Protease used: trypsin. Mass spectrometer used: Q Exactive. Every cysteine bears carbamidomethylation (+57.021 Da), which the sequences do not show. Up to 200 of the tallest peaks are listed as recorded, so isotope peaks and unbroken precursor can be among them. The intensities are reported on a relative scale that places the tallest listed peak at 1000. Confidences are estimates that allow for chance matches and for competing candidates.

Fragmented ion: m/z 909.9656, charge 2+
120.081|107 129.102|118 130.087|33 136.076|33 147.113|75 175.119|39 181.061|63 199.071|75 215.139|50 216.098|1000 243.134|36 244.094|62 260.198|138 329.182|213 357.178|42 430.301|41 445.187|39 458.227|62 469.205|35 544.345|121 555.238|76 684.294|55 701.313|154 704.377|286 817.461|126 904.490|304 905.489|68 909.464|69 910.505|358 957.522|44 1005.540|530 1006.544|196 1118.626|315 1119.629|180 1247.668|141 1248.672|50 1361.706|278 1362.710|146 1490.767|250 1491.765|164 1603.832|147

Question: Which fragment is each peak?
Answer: 216.10 b2, 1005.54 y9, 1118.63 y10, 904.49 y8, 704.38 y6, 1361.71 y12, 1490.77 y13, 329.18 b3, 1006.54 y9 isotope, 1119.63 y10 isotope, 1491.77 y13 isotope, 701.31 b6, 1603.83 y14, 1362.71 y12 isotope, 1247.67 y11, 260.20 y2, 817.46 y7, 544.35 y5, 129.10 y1-H2O, 555.24 b5-NH3, 147.11 y1, 199.07 b2-NH3, 905.49 y8 isotope, 458.23 b4, 244.09 int EN, 215.14 int LT, 1248.67 y11 isotope, 357.18 int IEN, 430.30 y4, 445.19 int ICNG, 243.13 int IE, 130.09 y1-NH3

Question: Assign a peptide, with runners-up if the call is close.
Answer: SQIENELTSICNGILK, 0.99

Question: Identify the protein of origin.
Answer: 14-3-3 protein 5 (TFT5, P93210), residues 90 to 105 (other genes whose proteins hold it: 2).

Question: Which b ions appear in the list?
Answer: b2, b3, b4 and b6.

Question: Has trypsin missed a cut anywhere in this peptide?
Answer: There are none.

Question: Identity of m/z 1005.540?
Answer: m/z 1005.540: y9, the last 9 residues (TSICNGILK), charge 1+.